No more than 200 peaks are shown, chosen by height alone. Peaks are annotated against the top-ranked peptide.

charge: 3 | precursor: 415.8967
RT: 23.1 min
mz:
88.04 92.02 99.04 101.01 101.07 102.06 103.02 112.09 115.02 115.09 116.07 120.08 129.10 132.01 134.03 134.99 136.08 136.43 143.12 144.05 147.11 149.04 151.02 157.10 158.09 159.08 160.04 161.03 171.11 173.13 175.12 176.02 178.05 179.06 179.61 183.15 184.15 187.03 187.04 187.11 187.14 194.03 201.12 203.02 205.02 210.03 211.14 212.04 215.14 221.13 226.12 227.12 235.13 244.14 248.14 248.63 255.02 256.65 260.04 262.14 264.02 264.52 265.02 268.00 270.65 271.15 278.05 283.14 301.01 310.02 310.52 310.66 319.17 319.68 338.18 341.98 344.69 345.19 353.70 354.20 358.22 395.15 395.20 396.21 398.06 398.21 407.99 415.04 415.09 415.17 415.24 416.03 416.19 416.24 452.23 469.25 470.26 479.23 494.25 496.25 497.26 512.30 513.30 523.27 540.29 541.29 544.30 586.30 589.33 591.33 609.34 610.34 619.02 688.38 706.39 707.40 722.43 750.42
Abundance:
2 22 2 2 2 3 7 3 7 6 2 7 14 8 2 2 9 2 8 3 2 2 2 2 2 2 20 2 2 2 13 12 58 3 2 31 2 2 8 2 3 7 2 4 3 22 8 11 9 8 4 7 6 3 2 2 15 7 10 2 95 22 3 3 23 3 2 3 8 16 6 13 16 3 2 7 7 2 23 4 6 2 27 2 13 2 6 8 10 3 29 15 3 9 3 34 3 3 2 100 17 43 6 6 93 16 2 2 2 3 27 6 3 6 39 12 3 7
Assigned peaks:
175.12,y1 +R
338.18,y2 +Y
395.20,y3 +G
496.25,y4 +T
248.63,y4(2+)
609.34,y5 +I
706.39,y6 +P
353.70,y6(2+)
244.14,b2 +SR
469.25,b4 +PQ
235.13,b4(2+)
540.29,b5 +A
270.65,b5(2+)
319.17,b6(2+) +P
750.42,b7 +I
158.09,y1-17
479.23,y4-17
591.33,y5-18
688.38,y6-18
344.69,y6-18(2+)
227.12,b2-17
452.23,b4-17
523.27,b5-17
262.14,b5-17(2+)
310.66,b6-17(2+)
512.30,a5
722.43,a7
159.08,internal-TG
183.15,internal-PI-28
187.14,internal-IT-28
211.14,internal-PI
215.14,internal-IT
226.12,internal-PQ
101.07,imm. Q
112.09,imm. R-17
136.08,imm. Y
184.15,internal-PI-28+i
271.15,b5(2+)+i
319.68,b6(2+)+i
345.19,y6-18(2+)+i
354.20,y6(2+)+i
396.21,y3+i
470.26,b4+i
497.26,y4+i
513.30,a5+i
541.29,b5+i
610.34,y5+i
707.40,y6+i
Ranked matches:
- SRPQAPITGYR (0.99)
PTMs: none
Molecular formula: C54H88N18O16
Calculated mass: 1244.6626 Da
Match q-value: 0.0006
Protein: Fibronectin (FN1, P02751)
Location: 832-842
Taxon: Homo sapiens
Cleavage: one end was not made by the enzyme

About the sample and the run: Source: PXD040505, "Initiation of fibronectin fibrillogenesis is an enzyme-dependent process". Source organism: Homo sapiens. Digestion: trypsin. Ions fragmented via HCD.